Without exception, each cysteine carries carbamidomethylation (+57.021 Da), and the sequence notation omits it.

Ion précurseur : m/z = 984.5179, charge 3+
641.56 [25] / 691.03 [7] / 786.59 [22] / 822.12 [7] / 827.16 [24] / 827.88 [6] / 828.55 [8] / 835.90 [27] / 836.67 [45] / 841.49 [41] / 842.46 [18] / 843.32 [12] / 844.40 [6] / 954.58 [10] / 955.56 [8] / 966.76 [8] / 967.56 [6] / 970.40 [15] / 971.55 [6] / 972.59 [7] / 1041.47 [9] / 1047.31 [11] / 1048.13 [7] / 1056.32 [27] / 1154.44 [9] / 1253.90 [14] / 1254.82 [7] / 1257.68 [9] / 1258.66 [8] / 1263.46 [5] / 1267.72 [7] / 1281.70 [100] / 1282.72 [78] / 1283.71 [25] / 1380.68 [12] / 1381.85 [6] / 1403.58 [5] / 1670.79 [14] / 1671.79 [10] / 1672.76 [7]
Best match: KGADSVEGVEATLWQVPETLPEQVLQK (high, 90%)
Mods: none
Chemical formula: C131H211N33O44
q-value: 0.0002
Protein match: NAD(P)H dehydrogenase (quinone) (KP509_35G040600, A0A8T2QGB4)
Position in protein: 25-51
Species: Ceratopteris richardii
Annotated peaks:
m/z 841.49: y7
m/z 954.58: y8
m/z 1281.70: y11
m/z 641.56: y11^2
m/z 1380.68: y12
m/z 691.03: y12^2
m/z 972.59: b10
m/z 1257.68: b13
m/z 786.59: b15^2
m/z 1670.79: b16
m/z 835.90: b16^2
m/z 1056.32: b20^2
m/z 827.16: b16-H2O^2
m/z 1047.31: b20-H2O^2
m/z 842.46: y7 M+1
m/z 1258.66: b13 M+1
m/z 1381.85: y12 M+1
m/z 1671.79: b16 M+1

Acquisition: The sample is from Ceratopteris richardii. The sample: run type: fraction series; material: frond extract; extract: native extract, size exclusion chromatography. enzyme=trypsin. Data were collected on Orbitrap Fusion. The fragment scans are low resolution (about ±0.5 m/z).